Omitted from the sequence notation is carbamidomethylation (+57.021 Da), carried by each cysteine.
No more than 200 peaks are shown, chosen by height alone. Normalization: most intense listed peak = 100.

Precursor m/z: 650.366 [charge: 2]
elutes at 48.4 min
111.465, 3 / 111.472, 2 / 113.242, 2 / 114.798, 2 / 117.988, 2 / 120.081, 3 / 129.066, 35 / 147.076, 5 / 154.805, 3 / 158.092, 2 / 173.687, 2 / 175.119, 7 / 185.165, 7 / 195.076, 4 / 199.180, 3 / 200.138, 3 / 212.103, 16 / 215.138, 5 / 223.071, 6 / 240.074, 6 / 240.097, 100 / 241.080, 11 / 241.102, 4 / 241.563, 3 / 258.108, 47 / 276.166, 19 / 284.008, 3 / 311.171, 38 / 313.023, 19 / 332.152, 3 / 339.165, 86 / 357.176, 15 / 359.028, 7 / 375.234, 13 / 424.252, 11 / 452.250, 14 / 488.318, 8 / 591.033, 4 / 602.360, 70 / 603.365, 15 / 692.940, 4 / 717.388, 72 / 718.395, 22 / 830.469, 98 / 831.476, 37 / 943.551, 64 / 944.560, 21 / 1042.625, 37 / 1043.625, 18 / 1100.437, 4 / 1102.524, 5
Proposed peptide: EQVILDNIVTR (confidence 0.99)
Formula: C56H98N16O19 | Precursor neutral mass: 1298.717 Da | Order taken from the database: E1-Q2
What each peak is: 240.097 b2-H2O, 830.469 y7, 339.165 b3-H2O, 717.388 y6, 602.360 y5, 943.551 y8, 258.108 b2, 1042.625 y9, 831.476 y7 isotope, 718.395 y6 isotope, 944.560 y8 isotope, 276.166 y2, 1043.625 y9 isotope, 603.365 y5 isotope, 357.176 b3, 452.250 b4-H2O, 375.234 y3, 241.080 b2-NH3, 488.318 y4, 175.119 y1, 241.102 b2-H2O isotope, 158.092 y1-NH3

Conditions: The sample under study is from Homo sapiens. The method of fragmentation was HCD.